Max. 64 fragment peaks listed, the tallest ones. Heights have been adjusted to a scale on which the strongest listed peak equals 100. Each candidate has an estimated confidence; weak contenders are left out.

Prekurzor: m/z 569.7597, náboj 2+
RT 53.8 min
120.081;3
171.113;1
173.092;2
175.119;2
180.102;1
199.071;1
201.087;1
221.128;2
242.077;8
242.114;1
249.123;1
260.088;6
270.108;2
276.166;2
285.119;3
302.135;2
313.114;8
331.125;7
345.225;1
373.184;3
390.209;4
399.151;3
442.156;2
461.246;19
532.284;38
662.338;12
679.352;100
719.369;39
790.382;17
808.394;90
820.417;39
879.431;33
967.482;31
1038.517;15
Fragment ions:
175.119  y1
276.166  y2
390.209  y3
461.246  y4
532.284  y5
679.352  y6
808.394  y7
879.431  y8
260.088  b2
331.125  b3
373.184  y3-NH3
790.382  y7-H2O
242.077  b2-H2O
313.114  b3-H2O
442.156  b4-H2O
173.092  TA internal
201.087  AE internal
302.135  TAE internal
120.081  F immonium
Assignment: [Carbamyl]-DTAEFAANTR (confidence 80%)
Observed mass: 1137.505 Da

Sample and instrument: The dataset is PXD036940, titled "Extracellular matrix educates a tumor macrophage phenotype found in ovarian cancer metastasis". Species: Homo sapiens. Proteolysis was carried out with trypsin. Instrument | Q Exactive.